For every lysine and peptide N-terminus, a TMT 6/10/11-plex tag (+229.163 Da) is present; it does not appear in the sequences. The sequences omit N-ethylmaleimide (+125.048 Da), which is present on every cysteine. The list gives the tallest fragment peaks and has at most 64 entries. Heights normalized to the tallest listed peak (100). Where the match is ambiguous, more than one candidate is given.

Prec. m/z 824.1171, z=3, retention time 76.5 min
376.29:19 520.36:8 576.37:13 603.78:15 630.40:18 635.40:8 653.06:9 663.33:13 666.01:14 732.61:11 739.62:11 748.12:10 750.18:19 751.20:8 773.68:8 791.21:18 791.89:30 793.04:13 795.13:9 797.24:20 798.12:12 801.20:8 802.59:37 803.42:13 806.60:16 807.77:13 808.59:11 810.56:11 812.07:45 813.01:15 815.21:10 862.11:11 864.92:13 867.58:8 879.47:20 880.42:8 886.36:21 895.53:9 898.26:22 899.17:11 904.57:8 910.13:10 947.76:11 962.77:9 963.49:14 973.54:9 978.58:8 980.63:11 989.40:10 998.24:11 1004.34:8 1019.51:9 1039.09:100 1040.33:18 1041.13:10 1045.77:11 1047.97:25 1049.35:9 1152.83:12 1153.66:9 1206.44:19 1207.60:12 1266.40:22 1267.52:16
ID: VAVVLM(+15.99)DTQGAFDSQSTVK, 90%
Modifications: oxidation on M6 | Chemical formula: C102[13C]8H182N24[15N]2O35S | Matched intensity: 26% | Cleavages seen: 8 of 18 | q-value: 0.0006 | Species: Mus musculus | Residues whose order the peaks leave open: V1-D7, T8-G10, S14-Q15, T17-V18
Fragment ions: [(376.29, "y1"), (576.37, "y3"), (663.33, "y4"), (973.54, "b7"), (630.40, "b10(2+)"), (666.01, "b11(2+)"), (739.62, "b12(2+)"), (797.24, "b13(2+)"), (904.57, "b15(2+)"), (1047.97, "b18(2+)"), (1039.09, "b18-H2O(2+)")]

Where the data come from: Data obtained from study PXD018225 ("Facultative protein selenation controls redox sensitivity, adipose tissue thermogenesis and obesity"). The sample was obtained from Mus musculus. The protein sample was treated with trypsin for digestion. Mass spectrometer: LTQ Orbitrap Velos. Fragmentation method: CID. The fragment scans are low resolution (about ±0.5 m/z).